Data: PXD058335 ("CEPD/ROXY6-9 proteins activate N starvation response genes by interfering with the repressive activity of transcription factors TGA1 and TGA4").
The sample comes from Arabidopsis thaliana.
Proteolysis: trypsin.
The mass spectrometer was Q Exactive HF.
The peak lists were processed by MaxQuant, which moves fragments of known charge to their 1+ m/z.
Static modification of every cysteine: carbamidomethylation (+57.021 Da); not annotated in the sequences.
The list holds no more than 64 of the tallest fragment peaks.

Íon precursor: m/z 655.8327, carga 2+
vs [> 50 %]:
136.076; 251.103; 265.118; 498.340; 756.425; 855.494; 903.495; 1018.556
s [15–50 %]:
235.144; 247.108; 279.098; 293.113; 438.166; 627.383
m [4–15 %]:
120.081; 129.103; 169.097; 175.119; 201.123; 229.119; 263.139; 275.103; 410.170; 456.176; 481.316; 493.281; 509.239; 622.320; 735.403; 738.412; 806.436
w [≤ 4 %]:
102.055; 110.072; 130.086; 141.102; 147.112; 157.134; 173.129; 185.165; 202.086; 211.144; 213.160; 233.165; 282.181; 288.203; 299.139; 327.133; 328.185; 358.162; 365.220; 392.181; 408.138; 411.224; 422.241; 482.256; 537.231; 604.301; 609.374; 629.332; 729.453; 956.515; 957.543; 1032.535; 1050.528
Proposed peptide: Q(deam)YYVEEPLLR [99%]
Elemental formula: C61H91N13O19 | Calculated mass: 1309.6554 Da | Precursor mass error: -3.5 ppm | Intensity explained: 71% | Cleavages seen: 7 of 9 | Neutral mass: 1309.651 Da | Order not shown by the fragments: Q1-Y2, P7-L8
Peaks accounted for: 102.055 is a1, 136.076 is Imm-Y, 175.119 is y1, 201.123 is internal VE-CO, 211.144 is internal PL, 229.119 is internal VE, 235.144 is internal YV-CO, 263.139 is internal YV, 265.118 is a2, 275.103 is b2-H2O, 288.203 is y2, 293.113 is b2, 299.139 is internal YY-CO, 327.133 is internal YY, 358.162 is internal VEE, 392.181 is internal YVE, 438.166 is b3-H2O, 456.176 is b3, 481.316 is y4-NH3, 498.340 is y4, 537.231 is b4-H2O, 609.374 is y5-H2O, 627.383 is y5, 738.412 is y6-H2O, 756.425 is y6, 855.494 is y7, 1018.556 is y8